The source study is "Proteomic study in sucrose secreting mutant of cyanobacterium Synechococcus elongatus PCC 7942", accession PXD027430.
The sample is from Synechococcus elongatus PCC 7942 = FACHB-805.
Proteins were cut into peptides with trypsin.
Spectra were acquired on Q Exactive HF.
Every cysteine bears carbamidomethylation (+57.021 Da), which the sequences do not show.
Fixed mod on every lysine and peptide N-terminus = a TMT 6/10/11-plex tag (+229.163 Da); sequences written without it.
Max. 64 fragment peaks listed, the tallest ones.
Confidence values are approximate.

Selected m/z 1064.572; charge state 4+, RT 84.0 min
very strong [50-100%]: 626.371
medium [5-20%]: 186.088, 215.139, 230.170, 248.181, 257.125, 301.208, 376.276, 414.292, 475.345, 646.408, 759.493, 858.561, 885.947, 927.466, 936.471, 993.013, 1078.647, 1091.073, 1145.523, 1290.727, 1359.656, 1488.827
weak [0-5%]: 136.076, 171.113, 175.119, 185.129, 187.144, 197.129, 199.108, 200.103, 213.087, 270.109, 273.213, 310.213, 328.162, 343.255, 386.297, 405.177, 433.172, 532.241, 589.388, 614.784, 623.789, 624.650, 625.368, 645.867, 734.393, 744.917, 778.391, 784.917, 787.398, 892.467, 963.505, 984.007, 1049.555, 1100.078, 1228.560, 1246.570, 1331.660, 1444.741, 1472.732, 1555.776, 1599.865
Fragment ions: 376.276 (y1) | 475.345 (y2) | 589.388 (y3) | 646.408 (y4) | 759.493 (y5) | 858.561 (y6) | 1078.647 (y8) | 1290.727 (y10) | 645.867 (y10^2+) | 1488.827 (y12) | 744.917 (y12^2+) | 301.208 (b1) | 414.292 (b2) | 626.371 (b4) | 734.393 (b11^2+) | 784.917 (b12^2+) | 885.947 (b14^2+) | 936.471 (b15^2+) | 993.013 (b16^2+) | 1049.555 (b17^2+) | 1100.078 (b18^2+) | 1599.865 (y13-NH3) | 927.466 (b15-H2O^2+) | 984.007 (b16-H2O^2+) | 1091.073 (b18-H2O^2+) | 273.213 (a1) | 386.297 (a2) | 171.113 (internal LG) | 185.129 (internal LA) | 186.088 (internal GQ) | 187.144 (internal TI-CO) | 197.129 (internal TI-H2O) | 199.108 (internal PT) | 200.103 (internal QA) | 213.087 (internal PD) | 215.139 (internal TI) | 257.125 (internal AGQ) | 270.109 (internal PDG) | 328.162 (internal QAQ) | 433.172 (internal PDGY) | 532.241 (internal PDGYV) | 136.076 (Imm-Y) | 230.170 (whole tag)
Candidates, best first:
1. ALPDPRPEQAYTSDTIITLAGQAQPTPDGYVLGNVK	very high, 99%
Mods: only the fixed ones; Molecular formula: C184[13C]8H306N46[15N]2O60; Explained intensity: 83%; Bonds covered: 19 of 35; Source protein: DUF4330 domain-containing protein (Synpcc7942_1932, Q31LV7); Organism: Synechococcus elongatus; Observed mass: 4254.259 Da